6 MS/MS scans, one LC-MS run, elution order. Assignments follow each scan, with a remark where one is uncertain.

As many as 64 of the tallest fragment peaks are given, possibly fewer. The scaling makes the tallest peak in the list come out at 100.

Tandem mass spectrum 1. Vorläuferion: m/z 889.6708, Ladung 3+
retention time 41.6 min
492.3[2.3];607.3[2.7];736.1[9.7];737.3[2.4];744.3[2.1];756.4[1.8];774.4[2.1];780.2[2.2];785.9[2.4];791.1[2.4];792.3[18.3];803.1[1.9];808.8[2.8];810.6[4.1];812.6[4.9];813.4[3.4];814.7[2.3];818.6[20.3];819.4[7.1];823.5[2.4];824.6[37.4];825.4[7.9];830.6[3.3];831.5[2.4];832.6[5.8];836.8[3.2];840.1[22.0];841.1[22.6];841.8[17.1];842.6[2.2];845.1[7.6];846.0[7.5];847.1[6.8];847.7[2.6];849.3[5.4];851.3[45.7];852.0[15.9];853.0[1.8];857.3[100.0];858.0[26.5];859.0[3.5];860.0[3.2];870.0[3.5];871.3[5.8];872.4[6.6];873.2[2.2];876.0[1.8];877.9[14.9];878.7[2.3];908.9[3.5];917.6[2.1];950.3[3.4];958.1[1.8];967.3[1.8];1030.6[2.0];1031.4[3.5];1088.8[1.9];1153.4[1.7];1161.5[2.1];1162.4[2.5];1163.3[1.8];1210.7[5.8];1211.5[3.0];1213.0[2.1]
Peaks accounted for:
492.3: y(4)
607.3: y(5) +D
736.1: y(6) +E
849.3: y(7) +I
950.3: y(8) +T
1213.0: y(20)^2
810.6: b(14)-H3PO4^2
917.6: b(16)-H3PO4^2
1161.5: b(20)-H3PO4^2
841.1: b(21)^3 or y(21)-H2O^3
857.3: p-H3PO4^3
737.3: y(6) iso1
Match: KNDGVKES[+79.9663]S[+79.9663]ES[+79.9663]TNTTIEDEDTK
Match confidence: 0.20
Other possibilities: KNDGVKES[+79.9663]SES[+79.9663]T[+79.9663]NTTIEDEDTK 0.15; KNDGVKESS[+79.9663]ES[+79.9663]T[+79.9663]NTTIEDEDTK 0.10; KNDGVKES[+79.9663]S[+79.9663]EST[+79.9663]NTTIEDEDTK 0.10; something else 0.45

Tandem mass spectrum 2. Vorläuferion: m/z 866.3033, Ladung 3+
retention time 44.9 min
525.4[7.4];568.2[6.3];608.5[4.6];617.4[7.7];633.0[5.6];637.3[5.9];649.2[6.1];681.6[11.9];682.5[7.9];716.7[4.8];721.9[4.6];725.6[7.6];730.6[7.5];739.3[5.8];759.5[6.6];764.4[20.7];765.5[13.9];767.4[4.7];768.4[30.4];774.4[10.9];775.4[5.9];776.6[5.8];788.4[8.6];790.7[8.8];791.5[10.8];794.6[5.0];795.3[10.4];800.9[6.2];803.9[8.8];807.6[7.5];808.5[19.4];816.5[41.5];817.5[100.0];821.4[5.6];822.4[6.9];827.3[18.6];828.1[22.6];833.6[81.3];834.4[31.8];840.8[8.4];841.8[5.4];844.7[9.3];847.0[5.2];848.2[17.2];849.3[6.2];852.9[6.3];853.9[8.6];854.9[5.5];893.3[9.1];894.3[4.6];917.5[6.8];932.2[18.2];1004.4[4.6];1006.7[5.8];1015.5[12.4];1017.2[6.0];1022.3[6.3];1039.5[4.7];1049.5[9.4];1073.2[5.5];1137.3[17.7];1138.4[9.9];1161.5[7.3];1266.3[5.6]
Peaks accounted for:
649.2: y(5)
764.4: y(6) +D
893.3: y(7) +E
1022.3: y(8) +E
1137.3: y(9) +D
1266.3: y(10) +E
790.7: y(13)^2 +QDA
932.2: y(16)^2 +PGK
1015.5: y(17)^2 +S[+79.9663]
828.1: y(21)^3
568.2: b(5)
1017.2: b(9)
788.4: b(14)^2
852.9: b(15)^2 +E
917.5: b(16)^2 +E
1039.5: b(18)^2 +DE
1161.5: b(20)^2 +ED
1004.4: y(8)-H2O
637.3: b(6)-H3PO4
617.4: b(12)-H3PO4^2
681.6: b(13)-H3PO4^2
739.3: b(14)-H3PO4^2
803.9: b(15)-H3PO4^2
833.6: p-H3PO4^3
894.3: y(7) iso1
1138.4: y(9) iso1
Match: N[+0.9840]GS[+79.9663]LDS[+79.9663]PGKQDAEDEEDEEDEK
Match confidence: 0.90
Other possibilities: -
Matched intensity: 40% | Stretches of unproven order: G2-D5, P7-K9, Q10-A12, E19-D20, E21-K22

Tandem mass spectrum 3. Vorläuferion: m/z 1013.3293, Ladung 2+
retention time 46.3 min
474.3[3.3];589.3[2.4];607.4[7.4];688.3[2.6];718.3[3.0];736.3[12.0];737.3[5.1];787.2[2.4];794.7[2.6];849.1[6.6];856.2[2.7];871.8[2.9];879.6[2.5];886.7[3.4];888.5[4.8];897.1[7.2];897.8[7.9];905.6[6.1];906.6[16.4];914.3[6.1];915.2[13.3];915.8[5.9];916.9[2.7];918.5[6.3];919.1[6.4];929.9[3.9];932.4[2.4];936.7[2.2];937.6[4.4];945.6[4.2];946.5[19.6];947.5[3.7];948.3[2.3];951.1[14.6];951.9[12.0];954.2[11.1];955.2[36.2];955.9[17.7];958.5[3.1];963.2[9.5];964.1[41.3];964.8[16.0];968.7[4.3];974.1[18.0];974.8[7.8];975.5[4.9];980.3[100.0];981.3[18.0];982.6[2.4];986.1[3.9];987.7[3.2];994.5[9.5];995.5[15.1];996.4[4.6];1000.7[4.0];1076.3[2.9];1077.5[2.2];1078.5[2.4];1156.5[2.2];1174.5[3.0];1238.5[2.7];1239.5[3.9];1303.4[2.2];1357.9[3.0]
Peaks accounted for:
607.4: y(5)
736.3: y(6) +E
589.3: y(5)-H2O
718.3: y(6)-H2O
932.4: y(8)-H3PO4
964.1: p-H3PO4^2
737.3: y(6) iso1
Match: ESS[+79.9663]ES[+79.9663]TNTT[+79.9663]IEDEDTK
Match confidence: 0.20
Other possibilities: ESS[+79.9663]EST[+79.9663]NTT[+79.9663]IEDEDTK 0.10; ESS[+79.9663]ES[+79.9663]T[+79.9663]NTTIEDEDTK 0.10; ESS[+79.9663]ES[+79.9663]TNT[+79.9663]TIEDEDTK 0.05; something else 0.55

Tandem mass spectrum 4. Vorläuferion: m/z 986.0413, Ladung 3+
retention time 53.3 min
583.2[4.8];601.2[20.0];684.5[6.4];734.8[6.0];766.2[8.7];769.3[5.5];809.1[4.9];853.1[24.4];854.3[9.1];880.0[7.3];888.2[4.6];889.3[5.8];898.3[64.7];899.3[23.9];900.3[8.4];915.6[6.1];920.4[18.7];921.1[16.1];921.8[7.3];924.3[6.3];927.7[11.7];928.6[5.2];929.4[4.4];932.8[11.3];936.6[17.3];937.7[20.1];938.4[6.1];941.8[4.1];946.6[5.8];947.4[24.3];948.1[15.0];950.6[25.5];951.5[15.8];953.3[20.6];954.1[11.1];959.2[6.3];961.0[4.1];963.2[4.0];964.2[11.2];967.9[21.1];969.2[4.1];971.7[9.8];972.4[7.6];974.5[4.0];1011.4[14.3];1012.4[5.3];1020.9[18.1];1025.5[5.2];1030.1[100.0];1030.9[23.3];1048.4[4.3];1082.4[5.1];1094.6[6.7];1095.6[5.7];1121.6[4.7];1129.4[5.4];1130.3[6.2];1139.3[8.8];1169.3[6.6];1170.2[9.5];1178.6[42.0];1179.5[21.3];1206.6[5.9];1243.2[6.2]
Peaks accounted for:
766.2: y(6)
853.1: y(7) +S
1011.4: y(9) +SA
1139.3: y(11) +GA
734.8: y(14)^2 +EAE
1030.1: y(20)^2
1178.6: y(23)^2 +PAE
601.2: b(6)
769.3: b(8) +PA
898.3: b(9) +E
1129.4: y(23)-H3PO4^2
583.2: b(6)-H2O
967.9: b(21)-H3PO4^2
937.7: y(18)^2 or b(19)^2
953.3: p-H3PO4^3
899.3: b(9) iso1
1012.4: y(9) iso1
Match: EAAEAEPAEPSS[+79.9663]PAAEAEGASASS[+79.9663]TSS[+79.9663]PK
Match confidence: 0.25
Other possibilities: EAAEAEPAEPSS[+79.9663]PAAEAEGASASSTS[+79.9663]S[+79.9663]PK 0.20; EAAEAEPAEPSS[+79.9663]PAAEAEGASAS[+79.9663]STSS[+79.9663]PK 0.10; EAAEAEPAEPSS[+79.9663]PAAEAEGASASST[+79.9663]SS[+79.9663]PK 0.10; something else 0.35

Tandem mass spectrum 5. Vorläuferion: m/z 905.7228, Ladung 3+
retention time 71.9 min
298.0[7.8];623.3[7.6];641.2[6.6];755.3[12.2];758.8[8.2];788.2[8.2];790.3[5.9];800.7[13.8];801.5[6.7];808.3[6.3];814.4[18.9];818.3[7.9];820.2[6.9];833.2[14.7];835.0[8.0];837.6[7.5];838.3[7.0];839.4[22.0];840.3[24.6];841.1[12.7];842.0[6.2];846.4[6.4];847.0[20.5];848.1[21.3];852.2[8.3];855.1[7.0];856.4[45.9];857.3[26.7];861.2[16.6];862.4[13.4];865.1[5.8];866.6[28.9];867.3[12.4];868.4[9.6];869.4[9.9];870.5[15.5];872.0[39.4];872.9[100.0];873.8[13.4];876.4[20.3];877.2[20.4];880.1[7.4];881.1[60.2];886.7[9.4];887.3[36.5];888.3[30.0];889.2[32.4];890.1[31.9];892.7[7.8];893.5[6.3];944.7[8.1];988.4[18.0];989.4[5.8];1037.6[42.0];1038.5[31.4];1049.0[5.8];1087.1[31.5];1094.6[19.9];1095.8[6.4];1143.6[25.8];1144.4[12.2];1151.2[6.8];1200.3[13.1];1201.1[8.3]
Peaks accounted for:
867.3: y(7)
889.2: y(15)^2
1037.6: y(17)^2 +S[+79.9663]E
1143.6: y(19)^2 +IV
1200.3: y(20)^2 +I
641.2: b(6)
808.3: b(7) +S[+79.9663]
988.4: y(17)-H3PO4^2
1094.6: y(19)-H3PO4^2
1151.2: y(20)-H3PO4^2
298.0: b(3)-H2O
623.3: b(6)-H2O
790.3: b(7)-H2O
839.4: b(8)-H3PO4
847.0: b(15)-H2O^2
1087.1: y(18)^2 or b(19)^2
872.9: p-H3PO4^3
Match: DTVIIVS[+79.9663]EPSEDEESHDLPS[+79.9663]VTR via the M+1 peak
Match confidence: 0.40
Other possibilities: DTVIIVS[+79.9663]EPSEDEESHDLPSVT[+79.9663]R via the M+1 peak 0.25; DTVIIVSEPSEDEES[+79.9663]HDLPS[+79.9663]VTR via the M+1 peak 0.05; DTVIIVSEPS[+79.9663]EDEESHDLPS[+79.9663]VTR via the M+1 peak 0.05; something else 0.25

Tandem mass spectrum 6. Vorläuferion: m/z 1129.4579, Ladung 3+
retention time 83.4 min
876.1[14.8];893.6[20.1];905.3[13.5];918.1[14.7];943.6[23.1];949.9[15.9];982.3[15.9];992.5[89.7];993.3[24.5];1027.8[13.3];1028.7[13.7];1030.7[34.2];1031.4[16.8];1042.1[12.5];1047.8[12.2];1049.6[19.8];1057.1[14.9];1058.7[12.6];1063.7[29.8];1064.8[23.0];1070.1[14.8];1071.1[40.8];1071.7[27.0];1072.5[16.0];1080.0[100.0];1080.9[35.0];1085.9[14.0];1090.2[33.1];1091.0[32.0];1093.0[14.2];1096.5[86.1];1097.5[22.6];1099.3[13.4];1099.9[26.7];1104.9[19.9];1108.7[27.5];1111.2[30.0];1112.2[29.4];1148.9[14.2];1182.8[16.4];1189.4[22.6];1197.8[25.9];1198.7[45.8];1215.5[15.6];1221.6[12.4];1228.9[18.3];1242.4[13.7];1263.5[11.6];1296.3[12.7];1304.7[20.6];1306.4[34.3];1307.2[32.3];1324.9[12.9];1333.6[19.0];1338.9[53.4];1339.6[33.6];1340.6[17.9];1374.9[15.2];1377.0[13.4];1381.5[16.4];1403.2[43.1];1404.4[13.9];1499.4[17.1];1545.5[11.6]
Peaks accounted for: none
Match: no reliable match

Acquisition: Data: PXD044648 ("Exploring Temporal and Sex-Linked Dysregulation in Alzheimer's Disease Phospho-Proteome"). Species sampled: Mus musculus. Protease for the digest: trypsin. Acquired on LTQ Orbitrap Elite with CID. Fragment m/z values are accurate only to about 0.5.